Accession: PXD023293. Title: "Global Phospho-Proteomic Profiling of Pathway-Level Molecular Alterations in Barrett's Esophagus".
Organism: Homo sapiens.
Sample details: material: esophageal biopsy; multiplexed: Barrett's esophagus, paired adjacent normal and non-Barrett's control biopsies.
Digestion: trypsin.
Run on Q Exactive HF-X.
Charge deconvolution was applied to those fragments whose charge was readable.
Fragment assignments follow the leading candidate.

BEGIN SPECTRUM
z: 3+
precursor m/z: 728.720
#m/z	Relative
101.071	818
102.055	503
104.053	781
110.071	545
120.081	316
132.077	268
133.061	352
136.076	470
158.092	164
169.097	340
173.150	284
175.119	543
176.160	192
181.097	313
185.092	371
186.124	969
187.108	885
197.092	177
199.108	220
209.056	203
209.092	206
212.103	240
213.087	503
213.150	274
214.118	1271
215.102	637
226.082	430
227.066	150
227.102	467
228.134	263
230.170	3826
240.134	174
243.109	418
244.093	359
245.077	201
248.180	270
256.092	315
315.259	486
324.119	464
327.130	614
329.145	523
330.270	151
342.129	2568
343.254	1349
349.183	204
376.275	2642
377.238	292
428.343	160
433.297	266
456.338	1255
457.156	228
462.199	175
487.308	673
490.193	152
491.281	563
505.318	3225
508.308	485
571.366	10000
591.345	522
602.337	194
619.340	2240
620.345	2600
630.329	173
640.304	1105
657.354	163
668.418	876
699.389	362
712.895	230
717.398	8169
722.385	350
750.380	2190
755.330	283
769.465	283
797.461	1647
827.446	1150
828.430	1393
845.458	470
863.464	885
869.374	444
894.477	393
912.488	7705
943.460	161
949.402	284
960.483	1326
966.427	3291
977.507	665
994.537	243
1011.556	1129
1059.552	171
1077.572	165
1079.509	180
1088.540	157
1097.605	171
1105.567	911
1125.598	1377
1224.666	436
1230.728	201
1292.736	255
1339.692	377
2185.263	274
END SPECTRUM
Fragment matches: 571.366 (b3), 717.398 (y4), 912.488 (b6), 230.170 (intact tag), 505.318 (y2), 376.275 (y1), 620.345 (y3), 342.129 (internal DPE), 797.461 (b5), 828.430 (y5-NH3), 1125.598 (b8), 343.254 (b1), 960.483 (y6), 214.118 (internal VN), 456.338 (b2), 827.446 (y5-H2O), 1011.556 (b7), 186.124 (internal VN-CO), 187.108 (internal DV-CO), 668.418 (b4), 101.071 (immonium Q), 487.308 (y2-H2O), 215.102 (internal DV), 329.145 (internal DVN), 102.055 (immonium E), 213.087 (internal DP), 315.259 (a1), 845.458 (y5), 227.102 (internal PE), 324.119 (internal DPE-H2O), 1224.666 (b9), 894.477 (b6-H2O), 1339.692 (b10), 185.092 (internal DP-CO), 699.389 (y4-H2O), 244.093 (internal DQ), 769.465 (a5), 457.156 (internal DPED), 199.108 (internal PE-CO), 209.092 (internal PE-H2O), 245.077 (internal ED), 602.337 (y3-H2O), 1097.605 (a8), 1059.552 (y7), 943.460 (y6-NH3), 428.343 (a2), 227.066 (internal ED-H2O)
Candidate sequences: {"(+229.16)-LLDPEDVNVDQPDEK(+229.16)": "99%"}
PTMs: a TMT 6/10/11-plex tag on the N-terminus and a TMT 6/10/11-plex tag on K15; Chemical formula: C89[13C]8H156N20[15N]2O34; Monoisotopic mass: 2183.1363 Da; Bond coverage: 14 of 14; Species: Homo sapiens; Observed mass: 2183.138 Da; Order not shown by the fragments: none